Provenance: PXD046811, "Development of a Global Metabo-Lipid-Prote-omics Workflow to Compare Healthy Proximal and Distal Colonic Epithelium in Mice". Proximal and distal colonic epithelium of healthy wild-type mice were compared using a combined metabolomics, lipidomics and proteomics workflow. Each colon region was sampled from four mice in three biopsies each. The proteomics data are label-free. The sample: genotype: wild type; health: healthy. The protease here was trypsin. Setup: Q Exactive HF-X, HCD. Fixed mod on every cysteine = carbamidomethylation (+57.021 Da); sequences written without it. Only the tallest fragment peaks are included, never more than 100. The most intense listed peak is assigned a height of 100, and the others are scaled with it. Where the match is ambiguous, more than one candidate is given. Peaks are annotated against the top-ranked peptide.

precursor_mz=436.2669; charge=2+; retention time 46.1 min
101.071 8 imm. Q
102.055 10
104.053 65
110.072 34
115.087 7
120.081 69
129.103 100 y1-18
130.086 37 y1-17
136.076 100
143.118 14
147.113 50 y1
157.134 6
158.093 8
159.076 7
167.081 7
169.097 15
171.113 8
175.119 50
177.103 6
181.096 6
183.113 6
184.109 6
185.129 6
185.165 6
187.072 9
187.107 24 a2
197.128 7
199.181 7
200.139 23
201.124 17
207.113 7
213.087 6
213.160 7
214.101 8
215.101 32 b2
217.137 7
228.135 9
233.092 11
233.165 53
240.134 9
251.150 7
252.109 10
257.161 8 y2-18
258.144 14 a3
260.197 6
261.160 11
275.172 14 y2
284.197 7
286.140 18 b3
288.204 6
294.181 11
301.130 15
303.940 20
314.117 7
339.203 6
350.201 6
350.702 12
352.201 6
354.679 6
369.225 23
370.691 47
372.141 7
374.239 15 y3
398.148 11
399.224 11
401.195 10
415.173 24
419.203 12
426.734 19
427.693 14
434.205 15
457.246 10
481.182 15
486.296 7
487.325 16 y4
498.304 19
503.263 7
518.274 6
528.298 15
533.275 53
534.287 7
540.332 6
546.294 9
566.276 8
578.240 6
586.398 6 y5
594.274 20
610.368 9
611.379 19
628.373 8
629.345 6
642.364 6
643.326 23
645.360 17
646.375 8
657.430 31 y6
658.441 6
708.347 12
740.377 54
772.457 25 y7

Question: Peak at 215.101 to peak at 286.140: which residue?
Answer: The residue matching the gap of 71.039 is alanine (A), residue mass 71.037.

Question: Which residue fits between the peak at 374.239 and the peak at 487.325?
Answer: A gap of 113.086 fits leucine or isoleucine (L/I), residue mass 113.084.

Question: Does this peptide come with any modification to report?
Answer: Modifications to report: none.

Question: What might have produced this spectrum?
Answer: {"VDAVLVQK": 0.99}